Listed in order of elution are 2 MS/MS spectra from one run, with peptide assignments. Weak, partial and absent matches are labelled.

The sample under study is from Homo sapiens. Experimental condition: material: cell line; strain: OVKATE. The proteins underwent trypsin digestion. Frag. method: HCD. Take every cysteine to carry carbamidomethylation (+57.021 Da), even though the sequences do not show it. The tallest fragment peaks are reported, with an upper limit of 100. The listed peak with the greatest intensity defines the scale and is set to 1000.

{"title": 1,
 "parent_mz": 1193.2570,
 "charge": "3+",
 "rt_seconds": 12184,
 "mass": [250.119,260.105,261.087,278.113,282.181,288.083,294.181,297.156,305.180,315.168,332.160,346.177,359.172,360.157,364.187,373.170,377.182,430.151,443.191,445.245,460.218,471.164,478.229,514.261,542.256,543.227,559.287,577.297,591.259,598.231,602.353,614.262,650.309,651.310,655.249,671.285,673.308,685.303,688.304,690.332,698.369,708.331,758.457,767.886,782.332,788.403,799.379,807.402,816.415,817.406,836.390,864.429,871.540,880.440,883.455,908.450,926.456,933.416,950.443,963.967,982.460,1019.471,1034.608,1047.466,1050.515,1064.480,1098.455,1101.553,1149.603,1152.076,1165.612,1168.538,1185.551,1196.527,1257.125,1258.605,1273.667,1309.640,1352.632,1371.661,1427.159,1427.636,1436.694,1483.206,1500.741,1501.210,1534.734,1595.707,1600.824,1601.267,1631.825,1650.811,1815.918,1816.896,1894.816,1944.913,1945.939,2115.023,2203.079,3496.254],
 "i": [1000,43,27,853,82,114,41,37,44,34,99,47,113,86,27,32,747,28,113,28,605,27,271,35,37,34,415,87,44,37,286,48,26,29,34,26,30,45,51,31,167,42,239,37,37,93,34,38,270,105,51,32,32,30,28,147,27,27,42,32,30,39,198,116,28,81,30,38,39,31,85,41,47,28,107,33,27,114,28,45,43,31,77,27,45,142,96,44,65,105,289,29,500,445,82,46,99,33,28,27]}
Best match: NYVTVMQNNPLTSGLEPSPPQCDYIRPSLTGK as its M+1 isotope
Reliability: 70%
Alternative assignments: NYVTVMQNN[+0.9840]PLTSGLEPSPPQCDYIRPSLTGK (20%)
Source protein: SH2/SH3 adapter protein NCK1 (NCK1, P16333)
Location: 245-276
Organism: Homo sapiens
Measured neutral mass: 3576.749 Da (M+1 peak)
Peak assignments (first sequence):
- 250.12: a2
- 260.11: b2-H2O
- 261.09: b2-NH3
- 278.11: b2
- 305.18: y3
- 346.18: int. YVT-H2O
- 359.17: b3-H2O
- 360.16: b3-NH3
- 364.19: int. YVT
- 377.18: b3
- 460.22: b4-H2O
- 478.23: b4
- 559.29: b5-H2O
- 577.30: b5
- 598.23: int. PPQCD
- 602.35: y6
- 690.33: b6-H2O
- 708.33: b6
- 758.46: y7
- 767.89: y13++
- 807.40: y14-H2O++
- 816.42: y14++
- 836.39: b7
- 871.54: y8
- 908.45: y16++
- 933.42: b8-NH3
- 950.44: b8
- 963.97: y17-H2O++
- 1034.61: y9
- 1047.47: b9-NH3
- 1064.48: b9
- 1101.55: y20++
- 1149.60: y10
- 1152.08: y21++
- 1257.13: y23++
- 1309.64: y11
- 1500.74: y27++
- 1631.83: y14
- 1815.92: y16
- 1944.91: y17
- 1945.94: b18
- 2115.02: y19

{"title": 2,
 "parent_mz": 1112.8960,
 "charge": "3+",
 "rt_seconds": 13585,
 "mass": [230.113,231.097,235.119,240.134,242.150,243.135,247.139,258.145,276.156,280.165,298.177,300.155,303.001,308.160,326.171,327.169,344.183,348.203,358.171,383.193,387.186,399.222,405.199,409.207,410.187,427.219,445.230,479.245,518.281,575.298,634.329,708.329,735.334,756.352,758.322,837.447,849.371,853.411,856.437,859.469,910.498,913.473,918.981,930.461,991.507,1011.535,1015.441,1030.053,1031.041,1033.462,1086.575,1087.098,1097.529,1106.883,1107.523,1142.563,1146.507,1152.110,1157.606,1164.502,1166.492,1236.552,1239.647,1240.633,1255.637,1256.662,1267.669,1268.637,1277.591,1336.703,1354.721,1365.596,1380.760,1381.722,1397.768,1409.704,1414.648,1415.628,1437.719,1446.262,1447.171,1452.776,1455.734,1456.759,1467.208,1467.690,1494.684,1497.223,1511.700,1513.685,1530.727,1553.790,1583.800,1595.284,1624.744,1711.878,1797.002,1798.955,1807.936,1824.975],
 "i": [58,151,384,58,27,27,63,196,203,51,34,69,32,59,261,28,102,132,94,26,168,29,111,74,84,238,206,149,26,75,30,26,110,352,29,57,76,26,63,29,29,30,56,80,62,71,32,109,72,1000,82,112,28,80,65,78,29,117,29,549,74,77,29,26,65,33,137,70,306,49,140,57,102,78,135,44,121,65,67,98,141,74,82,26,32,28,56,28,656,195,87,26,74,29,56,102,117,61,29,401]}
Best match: ETLTPSELRDLVTQQLPHLMPSNCGLEEK as its M+1 isotope
Reliability: 90%
Alternative assignments: nothing close
Formula: C142H235N39O49S2
Intensity explained: 70%
Cleavages seen: 20 of 28
Source protein: Protein S100-A14 (S100A14, Q9HCY8)
Location: 39-67
Organism: Homo sapiens
Measured neutral mass: 3335.666 Da (M+1 peak)
Peak assignments:
- 230.11: int. TQ
- 231.10: b2
- 235.12: int. PH
- 242.15: int. QL
- 243.14: int. EL
- 258.15: y2-H2O
- 276.16: y2
- 300.16: int. GLE
- 326.17: b3-H2O
- 344.18: b3
- 348.20: int. LPH
- 358.17: int. TQQ
- 387.19: y3-H2O
- 399.22: int. LTPS
- 405.20: y3
- 427.22: b4-H2O
- 445.23: b4
- 479.25: int. PHLM
- 518.28: y4
- 575.30: y5
- 735.33: y6
- 756.35: y13++
- 849.37: y7
- 856.44: b15++
- 1015.44: y9-H2O
- 1030.05: b18++
- 1033.46: y9
- 1086.58: b19++
- 1106.88: precursor-NH3+++
- 1142.56: b10
- 1146.51: y10-H2O
- 1152.11: b20++
- 1164.50: y10
- 1255.64: b11
- 1277.59: y11
- 1336.70: b12-H2O
- 1354.72: b12
- 1409.70: b25++
- 1414.65: y12
- 1437.72: y25-NH3++
- 1494.68: y13-NH3
- 1511.70: y13
- 1583.80: b14
- 1595.28: b28++
- 1711.88: b15
- 1807.94: b16-NH3
- 1824.98: b16